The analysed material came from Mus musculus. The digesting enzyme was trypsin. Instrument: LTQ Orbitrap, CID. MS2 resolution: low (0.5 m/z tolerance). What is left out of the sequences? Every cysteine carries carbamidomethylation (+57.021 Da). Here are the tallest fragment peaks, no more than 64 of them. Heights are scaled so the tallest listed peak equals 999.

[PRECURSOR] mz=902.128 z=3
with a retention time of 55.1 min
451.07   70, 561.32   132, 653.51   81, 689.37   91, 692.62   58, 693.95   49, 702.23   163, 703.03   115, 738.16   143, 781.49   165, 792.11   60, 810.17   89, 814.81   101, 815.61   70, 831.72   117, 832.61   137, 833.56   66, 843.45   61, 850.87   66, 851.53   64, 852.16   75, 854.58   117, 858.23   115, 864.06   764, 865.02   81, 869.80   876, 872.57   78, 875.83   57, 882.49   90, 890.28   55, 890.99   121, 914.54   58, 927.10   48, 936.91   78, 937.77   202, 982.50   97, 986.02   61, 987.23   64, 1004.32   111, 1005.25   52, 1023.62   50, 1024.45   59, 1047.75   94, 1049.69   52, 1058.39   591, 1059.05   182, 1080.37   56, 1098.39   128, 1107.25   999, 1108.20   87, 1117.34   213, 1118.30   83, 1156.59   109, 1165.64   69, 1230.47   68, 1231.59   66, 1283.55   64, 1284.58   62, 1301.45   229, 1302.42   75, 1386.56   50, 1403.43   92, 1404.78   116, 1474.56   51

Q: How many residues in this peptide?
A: It has 23 residues.

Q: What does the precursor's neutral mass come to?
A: Subtract 1.00728 from the m/z and multiply the result by 3: 2703.362 Da.

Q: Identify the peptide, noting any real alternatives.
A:
  DFTKPQDGDIIAPLIT(ph)PLKWNNK: very strong, 99%

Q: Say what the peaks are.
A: {"y4": 561.32, "y5": 689.37, "y8": 1080.37, "y11": 1403.43, "y11^2+": 702.23, "y12": 1474.56, "y12^2+": 738.16, "y14^2+": 850.87, "y16^2+": 936.91, "y18^2+": 1058.39, "y19^2+": 1107.25, "y21^3+": 814.81, "y22^3+": 864.06, "b9": 1004.32, "b10": 1117.34, "b12": 1301.45, "b20^2+": 1165.64, "y7-NH3": 882.49, "y8-H3PO4": 982.50, "y11-H3PO4^2+": 653.51, "b9-NH3": 987.23, "b12-H2O": 1283.55, "b16-H3PO4^2+": 854.58, "b19-H3PO4^2+": 1023.62, "b20-H2O^2+": 1156.59, "parent-H3PO4^3+": 869.80, "b9 iso1": 1005.25, "b10 iso1": 1118.30, "b12-H2O iso1": 1284.58, "b12 iso1": 1302.42}

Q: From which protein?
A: Deoxynucleoside triphosphate triphosphohydrolase SAMHD1 (Samhd1, Q60710), residues 619 to 641.

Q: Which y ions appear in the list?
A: y4, y5, y8, y11, y12, y14, y16, y18, y19, y21 and y22.

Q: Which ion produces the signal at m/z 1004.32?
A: The ion b9 gives the peak at m/z 1004.32; it corresponds to the first 9 residues (DFTKPQDGD), charge 1+.